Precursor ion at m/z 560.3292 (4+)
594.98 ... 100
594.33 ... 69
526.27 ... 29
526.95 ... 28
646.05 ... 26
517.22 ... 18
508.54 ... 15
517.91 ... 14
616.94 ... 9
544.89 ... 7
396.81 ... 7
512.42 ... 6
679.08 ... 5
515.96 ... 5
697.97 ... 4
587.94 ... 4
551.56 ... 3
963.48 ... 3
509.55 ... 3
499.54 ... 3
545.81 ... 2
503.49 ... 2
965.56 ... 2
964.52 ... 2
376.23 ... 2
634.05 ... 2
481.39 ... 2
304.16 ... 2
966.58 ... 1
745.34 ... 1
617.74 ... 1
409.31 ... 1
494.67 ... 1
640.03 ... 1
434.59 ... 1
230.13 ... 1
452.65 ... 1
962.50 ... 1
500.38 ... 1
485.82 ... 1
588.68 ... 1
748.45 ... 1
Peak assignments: {"y6(2+)": 594.33, "y7(3+) +K(+229.16)": 515.96, "y8(3+) +S": 544.89, "y9(3+) +E": 587.94, "y10(3+) +S": 616.94, "y11(3+) +S": 646.05, "y12(3+) +V": 679.08, "y13(3+) +G": 697.97, "b8(2+)": 526.27, "b8-H2O(2+)": 517.22}
Top hit: FGVSSESK(+229.16)PEEVK(+229.16)K(+229.16)
How sure: 99%
Calculated mass: 2237.2876 Da
Cleavages seen: 8 of 13
From protein: Nuclear pore complex protein Nup153 (NUP153, P49790)
Position in protein: 961-974
Protein's organism: Homo sapiens
Precursor neutral mass: 2237.288 Da
Stretches of unproven order: P9-K14

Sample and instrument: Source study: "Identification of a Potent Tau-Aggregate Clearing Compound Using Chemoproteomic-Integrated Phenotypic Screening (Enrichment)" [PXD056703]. This sample is of Homo sapiens origin. Sample conditions: strain: SH-SY5Y; material: cell lysate; extract: streptavidin enrichment of probe-labelled proteins. Digest: trypsin. Acquisition details: instrument Orbitrap Fusion Lumos, fragmentation CID. Fragments were measured at unit resolution, so match them within 0.5 m/z.